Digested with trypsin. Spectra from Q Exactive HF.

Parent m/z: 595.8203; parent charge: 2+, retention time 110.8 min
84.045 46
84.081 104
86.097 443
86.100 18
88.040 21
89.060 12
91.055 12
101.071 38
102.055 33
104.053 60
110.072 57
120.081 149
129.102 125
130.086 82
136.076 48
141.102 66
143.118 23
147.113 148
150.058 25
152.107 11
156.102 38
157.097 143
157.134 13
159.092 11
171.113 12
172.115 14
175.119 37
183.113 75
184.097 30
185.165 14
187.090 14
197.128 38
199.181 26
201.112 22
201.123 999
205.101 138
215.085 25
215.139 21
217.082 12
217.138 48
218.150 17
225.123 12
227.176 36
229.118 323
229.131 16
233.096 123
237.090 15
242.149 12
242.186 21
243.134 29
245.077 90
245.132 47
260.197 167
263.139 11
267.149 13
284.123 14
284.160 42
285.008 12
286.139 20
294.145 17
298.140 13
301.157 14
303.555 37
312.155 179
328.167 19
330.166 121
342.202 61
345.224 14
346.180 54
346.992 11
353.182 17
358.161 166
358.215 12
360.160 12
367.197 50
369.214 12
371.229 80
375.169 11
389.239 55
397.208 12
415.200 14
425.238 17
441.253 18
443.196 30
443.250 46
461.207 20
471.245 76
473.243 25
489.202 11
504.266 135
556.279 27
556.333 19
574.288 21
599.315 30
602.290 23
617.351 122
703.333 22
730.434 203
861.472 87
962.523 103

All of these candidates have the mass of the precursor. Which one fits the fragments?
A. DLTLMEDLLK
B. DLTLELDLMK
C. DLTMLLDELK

Which one? C, DLTMLLDELK.

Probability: 99%
Marked peaks: a2 = 201.123 | L/I immonium = 86.097 | b2 = 229.118 | y6 = 730.434 | b3-H2O = 312.155 | y2 = 260.197 | internal LDE = 358.161 | y1 = 147.113 | internal TM-CO = 205.101 | y4 = 504.266 | y1-H2O = 129.102 | internal TM = 233.096 | y5 = 617.351 | b3 = 330.166 | K-NH3 immonium = 84.081 | y8 = 962.523 | internal DE = 245.077 | y7 = 861.472 | y1-NH3 = 130.086 | y3-H2O = 371.229 | internal LLDE = 471.245 | internal LLD = 342.202 | M immonium = 104.053 | y3 = 389.239 | internal LTM = 346.180 | internal ML-CO = 217.138 | internal ML = 245.132 | E-H2O immonium = 84.045 | internal LT-H2O = 197.128 | internal LL = 227.176 | E immonium = 102.055 | b4-H2O = 443.196 | internal EL = 243.134 | b5-H2O = 556.279 | internal LL-CO = 199.181 | internal TM-H2O = 215.085 | internal MLLD = 473.243 | a1 = 88.040 | b5 = 574.288 | internal LT = 215.139 | y2-H2O = 242.186 | b4 = 461.207 | internal LTM-H2O = 328.167 | internal EL-H2O = 225.123 | internal DE-CO = 217.082 | internal MLL = 358.215